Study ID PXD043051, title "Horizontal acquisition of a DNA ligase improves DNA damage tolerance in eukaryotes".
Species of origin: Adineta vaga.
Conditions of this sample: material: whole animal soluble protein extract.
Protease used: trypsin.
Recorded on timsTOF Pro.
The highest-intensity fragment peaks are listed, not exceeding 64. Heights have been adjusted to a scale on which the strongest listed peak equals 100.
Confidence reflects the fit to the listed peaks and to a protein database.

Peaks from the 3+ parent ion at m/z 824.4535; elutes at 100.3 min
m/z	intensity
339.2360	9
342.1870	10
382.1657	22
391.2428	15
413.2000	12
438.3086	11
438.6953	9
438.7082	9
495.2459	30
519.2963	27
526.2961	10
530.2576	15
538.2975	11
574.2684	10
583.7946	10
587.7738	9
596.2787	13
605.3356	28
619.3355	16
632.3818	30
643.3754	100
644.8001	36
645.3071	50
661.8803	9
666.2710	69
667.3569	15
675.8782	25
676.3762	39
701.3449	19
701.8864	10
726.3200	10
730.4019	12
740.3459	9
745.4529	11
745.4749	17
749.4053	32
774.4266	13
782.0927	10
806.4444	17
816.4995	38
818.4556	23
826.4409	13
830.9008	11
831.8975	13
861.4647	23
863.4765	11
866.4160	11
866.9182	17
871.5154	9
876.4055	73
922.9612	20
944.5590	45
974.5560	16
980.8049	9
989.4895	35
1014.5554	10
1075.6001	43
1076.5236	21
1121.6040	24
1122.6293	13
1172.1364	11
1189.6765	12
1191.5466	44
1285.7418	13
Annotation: 676.3762 b12^2+ 13C, 749.4053 b13^2+, 675.8782 b12^2+, 1121.6040 y10, 818.4556 precursor-H2O^3+, 861.4647 y8, 974.5560 y9, 619.3355 b11^2+, 667.3569 b12-NH3^2+, 774.4266 y7, 438.3086 b4, 1172.1364 y21^2+, 339.2360 b3
Call: KPLVELAFDSHIFLSLSQALDK
Conf.: strong
Calculated monoisotopic mass: 2470.3472 Da
Error: -3.4 ppm
Explained intensity: 19%
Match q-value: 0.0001
Precursor neutral mass: 2470.339 Da
Order not fixed by the main ion series: P2-L3, E5-H11, L16-K22